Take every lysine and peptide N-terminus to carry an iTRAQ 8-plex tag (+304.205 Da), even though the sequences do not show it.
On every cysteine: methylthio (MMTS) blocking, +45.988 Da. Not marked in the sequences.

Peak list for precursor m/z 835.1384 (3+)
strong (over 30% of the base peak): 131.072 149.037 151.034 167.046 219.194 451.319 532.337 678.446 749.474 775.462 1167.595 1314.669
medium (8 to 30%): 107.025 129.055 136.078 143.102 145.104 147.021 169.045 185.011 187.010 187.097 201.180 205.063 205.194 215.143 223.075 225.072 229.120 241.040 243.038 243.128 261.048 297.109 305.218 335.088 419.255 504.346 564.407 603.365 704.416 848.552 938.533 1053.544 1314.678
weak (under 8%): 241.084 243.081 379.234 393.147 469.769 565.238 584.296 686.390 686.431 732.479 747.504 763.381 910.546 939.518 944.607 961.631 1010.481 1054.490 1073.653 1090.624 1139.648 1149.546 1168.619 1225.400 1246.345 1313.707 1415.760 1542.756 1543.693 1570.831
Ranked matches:
* NLATAYDNFVELVANLK (prob. 99%)
Mods: only the fixed ones; Molecular formula: C100[13C]14H183N27[15N]2O33; Precursor error: -0.4 ppm; Explained intensity: 37%; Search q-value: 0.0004; Source protein: Programmed cell death 6-interacting protein (PDCD6IP, Q8WUM4); Protein positions: 655-671; Protein's organism: Homo sapiens
Annotation:
451.319: y1
564.407: y2
678.446: y3
749.474: y4
848.552: y5
961.631: y6
419.255: b1
532.337: b2
603.365: b3
704.416: b4
775.462: b5
938.533: b6
1053.544: b7
1167.595: b8
1314.669: b9
1542.756: b11
944.607: y6-NH3
1073.653: y7-NH3
504.346: a2
136.078: immonium Y

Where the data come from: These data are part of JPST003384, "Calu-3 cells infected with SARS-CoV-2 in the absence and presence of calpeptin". The origin of the sample is Homo sapiens. Sample details: strain: Calu-3; material: cells. Proteolysis: trypsin. Instrument = TripleTOF 5600.